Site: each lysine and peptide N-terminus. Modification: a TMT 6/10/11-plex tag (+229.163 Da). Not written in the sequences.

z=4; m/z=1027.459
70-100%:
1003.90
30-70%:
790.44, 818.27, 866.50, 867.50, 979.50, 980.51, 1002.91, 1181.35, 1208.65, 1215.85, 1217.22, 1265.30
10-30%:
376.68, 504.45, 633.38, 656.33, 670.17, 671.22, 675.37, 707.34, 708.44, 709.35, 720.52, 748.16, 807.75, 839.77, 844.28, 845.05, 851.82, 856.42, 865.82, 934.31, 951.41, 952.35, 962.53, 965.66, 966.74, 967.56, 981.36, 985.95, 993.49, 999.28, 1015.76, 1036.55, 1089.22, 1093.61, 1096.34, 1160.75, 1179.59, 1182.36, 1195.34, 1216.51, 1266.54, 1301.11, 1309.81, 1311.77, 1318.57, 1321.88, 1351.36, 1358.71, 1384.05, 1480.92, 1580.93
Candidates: {"AYEDSALGGDTGNVS(ph)GGAQDDNAHTEHYFANEQK": "more likely than not, 75%", "AYEDSALGGDTGNVSGGAQDDNAHT(ph)EHYFANEQK": "less likely, 20%"}
Observed mass: 4105.807 Da
Matched peaks (first sequence): 504.45 = y2+ | 633.38 = y3+ | 708.44 = b4+ | 790.44 = b14++ | 818.27 = y5+ | 866.50 = b6+ | 965.66 = y6+ | 979.50 = b7+ | 980.51 = b7+ iso1 | 1002.91 = parent-H3PO4++++ | 1036.55 = b8+ | 1093.61 = b9+ | 1181.35 = y19++ | 1208.65 = b10+ | 1309.81 = b11+

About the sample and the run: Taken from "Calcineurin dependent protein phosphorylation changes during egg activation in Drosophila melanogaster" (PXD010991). Sample from Drosophila melanogaster. 500-600 oocytes or eggs homogenized, alkylated, acetone-precipitated, trypsin digested, TMT10plex labelled, pooled; high-pH reversed-phase fractionation or TiO2 phosphopeptide enrichment; nanoLC C18 on Orbitrap Fusion, HCD MS2 (global) or MSA SPS-MS3 / neutral-loss-triggered MS3 (phospho). Proteolysis was carried out with trypsin. The measurements were made on Orbitrap Fusion. MS2 resolution: low (0.5 m/z tolerance).